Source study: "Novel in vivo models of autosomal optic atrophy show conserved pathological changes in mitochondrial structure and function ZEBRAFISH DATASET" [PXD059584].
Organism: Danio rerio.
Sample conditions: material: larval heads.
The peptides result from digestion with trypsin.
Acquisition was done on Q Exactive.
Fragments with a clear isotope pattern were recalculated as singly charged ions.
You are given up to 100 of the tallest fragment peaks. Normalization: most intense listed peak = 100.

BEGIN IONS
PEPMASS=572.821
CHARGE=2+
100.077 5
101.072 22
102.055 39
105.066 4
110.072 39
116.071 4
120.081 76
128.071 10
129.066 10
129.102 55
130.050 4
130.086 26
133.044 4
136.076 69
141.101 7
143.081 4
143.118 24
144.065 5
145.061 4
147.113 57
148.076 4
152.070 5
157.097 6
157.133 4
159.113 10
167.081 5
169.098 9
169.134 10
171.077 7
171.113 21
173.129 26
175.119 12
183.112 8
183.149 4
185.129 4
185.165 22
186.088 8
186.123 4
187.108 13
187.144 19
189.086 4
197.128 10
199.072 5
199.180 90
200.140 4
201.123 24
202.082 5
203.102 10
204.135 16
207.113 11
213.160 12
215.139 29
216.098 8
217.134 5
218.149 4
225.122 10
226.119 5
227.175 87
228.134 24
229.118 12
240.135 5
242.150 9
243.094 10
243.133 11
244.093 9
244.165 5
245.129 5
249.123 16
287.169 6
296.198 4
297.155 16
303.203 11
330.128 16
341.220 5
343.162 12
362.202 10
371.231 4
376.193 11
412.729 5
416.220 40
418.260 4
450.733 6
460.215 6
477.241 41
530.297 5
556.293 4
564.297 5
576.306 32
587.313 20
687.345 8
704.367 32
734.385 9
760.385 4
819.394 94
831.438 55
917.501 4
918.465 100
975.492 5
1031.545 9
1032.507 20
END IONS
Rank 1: ILVDQVTGGSR
Probability: 99%
Close rivals: none close
Modified residues: none | Theoretical neutral mass: 1143.6248 Da | Matched intensity: 34% | Cleavages seen: 8 of 10 | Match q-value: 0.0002 | Protein: ELAV-like protein (elavl4, A0AB32U130) | Protein's organism: Danio rerio | Neutral mass: 1143.627 Da | Residues the ladder does not order: G8-S10
Ions assigned:
175.119 y1
376.193 y4
477.241 y5
576.306 y6
704.367 y7
819.394 y8
918.465 y9
1031.545 y10
227.175 b2
460.215 y5-NH3
687.345 y7-NH3
450.733 y9-H2O 2+
199.180 a2
202.082 internal GGS
216.098 internal TGG
343.162 internal VDQ
101.072 immonium Q